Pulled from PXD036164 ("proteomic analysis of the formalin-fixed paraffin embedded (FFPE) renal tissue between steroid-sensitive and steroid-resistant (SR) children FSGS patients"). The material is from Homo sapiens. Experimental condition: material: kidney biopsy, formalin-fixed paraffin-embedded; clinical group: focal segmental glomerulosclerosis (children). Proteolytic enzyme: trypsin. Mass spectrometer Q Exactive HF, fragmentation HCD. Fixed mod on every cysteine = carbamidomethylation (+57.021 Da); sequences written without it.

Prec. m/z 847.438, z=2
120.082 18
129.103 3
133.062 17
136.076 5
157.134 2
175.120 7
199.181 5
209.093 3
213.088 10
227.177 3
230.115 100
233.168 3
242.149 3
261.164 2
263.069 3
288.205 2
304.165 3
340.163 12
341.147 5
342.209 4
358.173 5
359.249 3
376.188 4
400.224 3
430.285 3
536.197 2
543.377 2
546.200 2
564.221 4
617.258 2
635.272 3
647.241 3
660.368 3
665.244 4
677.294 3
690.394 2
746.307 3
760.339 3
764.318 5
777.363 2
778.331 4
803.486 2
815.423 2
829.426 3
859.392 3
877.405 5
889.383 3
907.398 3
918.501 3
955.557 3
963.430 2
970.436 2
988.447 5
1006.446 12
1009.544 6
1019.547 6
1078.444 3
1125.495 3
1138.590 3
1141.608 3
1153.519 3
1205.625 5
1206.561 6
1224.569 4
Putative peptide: LLDM[Oxidation]GETDLM[Oxidation]LAALR - 90%
Modified residues: oxidation on M4 and oxidation on M10
Formula: C71H124N18O25S2
Intensity explained: 9%
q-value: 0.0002
Protein match: Protein unc-45 homolog A (UNC45A, Q9H3U1)
Organism: Homo sapiens
Precursor neutral mass: 1692.861 Da
Fragment assignments:
* 175.120 = y1
* 288.205 = y2
* 430.285 = y4
* 690.394 = y6
* 803.486 = y7
* 1205.625 = y11
* 227.177 = b2
* 955.557 = y9-CH4SO
* 199.181 = a2